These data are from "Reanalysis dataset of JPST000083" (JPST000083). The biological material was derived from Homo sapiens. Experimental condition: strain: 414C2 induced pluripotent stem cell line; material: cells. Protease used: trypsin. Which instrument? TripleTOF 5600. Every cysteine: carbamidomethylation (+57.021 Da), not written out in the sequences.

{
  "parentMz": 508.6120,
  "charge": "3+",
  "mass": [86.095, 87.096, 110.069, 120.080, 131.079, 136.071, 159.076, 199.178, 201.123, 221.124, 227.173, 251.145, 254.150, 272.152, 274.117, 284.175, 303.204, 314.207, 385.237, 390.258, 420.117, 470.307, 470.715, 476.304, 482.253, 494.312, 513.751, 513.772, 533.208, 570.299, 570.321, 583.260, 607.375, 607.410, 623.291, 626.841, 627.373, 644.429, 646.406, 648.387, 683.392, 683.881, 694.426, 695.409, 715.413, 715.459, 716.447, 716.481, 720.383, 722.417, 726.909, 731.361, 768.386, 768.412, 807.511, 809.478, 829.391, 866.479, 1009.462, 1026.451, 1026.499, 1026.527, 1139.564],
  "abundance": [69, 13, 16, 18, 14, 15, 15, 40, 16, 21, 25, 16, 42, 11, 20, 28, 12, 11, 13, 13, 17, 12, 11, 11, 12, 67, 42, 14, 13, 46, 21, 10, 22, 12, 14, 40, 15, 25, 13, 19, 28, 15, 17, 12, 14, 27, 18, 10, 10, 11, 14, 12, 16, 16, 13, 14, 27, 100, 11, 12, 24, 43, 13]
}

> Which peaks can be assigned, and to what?
86.10 immonium L/I, 110.07 immonium H, 131.08 a2, 159.08 b2, 201.12 internal-SL, 254.15 b3-H2O, 284.18 y2, 314.21 internal-SLL, 385.24 b4, 420.12 internal-CGSD, 494.31 y4, 513.75 y9++, 570.30 y10++, 626.84 y11++, 683.39 y12++, 722.42 y6, 726.91 y13++, 866.48 y8, 1009.46 y9-NH3, 1026.50 y9

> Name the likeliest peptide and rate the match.
ASLLLCGSDLPLHK
Est. probability: 0.99
Not ruled out: none

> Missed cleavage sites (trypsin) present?
Count: 0.

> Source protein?
Nesprin-2 (SYNE2, Q8WXH0), residues 1230 to 1243.

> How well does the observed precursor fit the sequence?
-2.3 ppm, based on a calculated m/z of 508.6132.

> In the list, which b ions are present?
b2 and b4.